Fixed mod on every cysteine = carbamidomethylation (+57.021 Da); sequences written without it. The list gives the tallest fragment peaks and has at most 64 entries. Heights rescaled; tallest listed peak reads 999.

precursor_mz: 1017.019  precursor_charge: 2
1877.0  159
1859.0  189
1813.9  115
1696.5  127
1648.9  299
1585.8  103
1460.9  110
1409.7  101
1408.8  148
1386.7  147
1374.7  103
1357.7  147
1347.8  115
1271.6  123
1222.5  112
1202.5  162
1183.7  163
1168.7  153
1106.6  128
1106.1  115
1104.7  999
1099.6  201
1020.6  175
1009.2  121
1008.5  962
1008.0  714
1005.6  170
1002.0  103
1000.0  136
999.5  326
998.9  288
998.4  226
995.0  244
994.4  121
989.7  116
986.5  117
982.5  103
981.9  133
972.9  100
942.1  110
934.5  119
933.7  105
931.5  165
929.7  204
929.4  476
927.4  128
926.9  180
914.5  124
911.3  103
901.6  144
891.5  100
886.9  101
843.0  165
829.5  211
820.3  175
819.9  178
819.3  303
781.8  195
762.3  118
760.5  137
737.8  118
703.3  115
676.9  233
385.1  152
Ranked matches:
#1 RVETSLNEGLSLSQAWSR (prob. 99%)
Calculated monoisotopic mass: 2032.0338 Da
Backbone bonds with an ion: 10 of 17
Species: Prymnesium parvum
Neutral mass: 2032.023 Da
Assignments: y7-H2O = 829.5, a8 = 901.6, b8 = 929.4, y8 = 934.5, b9 = 986.5, p-H2O^2 = 1008.5, b10 = 1099.6, y10 = 1104.7, b11-H2O = 1168.7, y12 = 1347.8, b13 = 1386.7, y13 = 1460.9, b15 = 1585.8, y15 = 1648.9, b17 = 1859.0, y17 = 1877.0

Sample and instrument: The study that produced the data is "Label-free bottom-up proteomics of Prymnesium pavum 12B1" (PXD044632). Material from Prymnesium parvum was analysed. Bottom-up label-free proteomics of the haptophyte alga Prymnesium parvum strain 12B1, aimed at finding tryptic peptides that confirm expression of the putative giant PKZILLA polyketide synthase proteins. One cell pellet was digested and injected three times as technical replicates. The sample: strain: 12B1; material: lyophilized cell pellet; extract: tryptic peptides (urea/SDS lysate). The enzyme used for digestion was trypsin. Instrument: Orbitrap Fusion, CID. Fragment m/z values are accurate only to about 0.5.